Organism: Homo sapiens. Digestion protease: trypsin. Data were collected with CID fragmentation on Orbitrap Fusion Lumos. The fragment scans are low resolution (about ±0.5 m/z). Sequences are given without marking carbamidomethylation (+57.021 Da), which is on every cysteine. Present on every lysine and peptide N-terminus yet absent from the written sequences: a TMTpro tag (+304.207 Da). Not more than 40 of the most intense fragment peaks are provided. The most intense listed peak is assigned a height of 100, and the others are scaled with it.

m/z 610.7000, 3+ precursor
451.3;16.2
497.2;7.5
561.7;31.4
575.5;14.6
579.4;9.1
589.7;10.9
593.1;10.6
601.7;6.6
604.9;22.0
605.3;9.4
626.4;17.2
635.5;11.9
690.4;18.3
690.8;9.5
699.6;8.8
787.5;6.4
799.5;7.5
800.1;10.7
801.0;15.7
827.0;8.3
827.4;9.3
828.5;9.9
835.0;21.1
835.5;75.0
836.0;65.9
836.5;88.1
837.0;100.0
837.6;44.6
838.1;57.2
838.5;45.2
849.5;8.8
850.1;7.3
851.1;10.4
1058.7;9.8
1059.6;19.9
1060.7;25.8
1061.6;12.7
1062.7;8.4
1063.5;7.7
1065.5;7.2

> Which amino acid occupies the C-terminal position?
Lysine (K)

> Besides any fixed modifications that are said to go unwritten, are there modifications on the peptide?
No, there is none to report.

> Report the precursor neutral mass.
It is 1829.078 Da, since (m/z − 1.00728) × 3 gives that value.

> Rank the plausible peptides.
  QQKEEQK (99%)

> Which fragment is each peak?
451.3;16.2 y1+
497.2;7.5 b3++
561.7;31.4 b4++
575.5;14.6 ?
579.4;9.1 y2+
589.7;10.9 ?
593.1;10.6 ?
601.7;6.6 ?
604.9;22.0 prec-H2O+++
605.3;9.4 ?
626.4;17.2 b5++ or y5-H2O++
635.5;11.9 y5++
690.4;18.3 ?
690.8;9.5 ?
699.6;8.8 y6++
787.5;6.4 ?
799.5;7.5 ?
800.1;10.7 ?
801.0;15.7 ?
827.0;8.3 ?
827.4;9.3 ?
828.5;9.9 ?
835.0;21.1 ?
835.5;75.0 ?
836.0;65.9 ?
836.5;88.1 ?
837.0;100.0 ?
837.6;44.6 ?
838.1;57.2 ?
838.5;45.2 ?
849.5;8.8 ?
850.1;7.3 ?
851.1;10.4 ?
1058.7;9.8 ?
1059.6;19.9 ?
1060.7;25.8 ?
1061.6;12.7 ?
1062.7;8.4 ?
1063.5;7.7 ?
1065.5;7.2 ?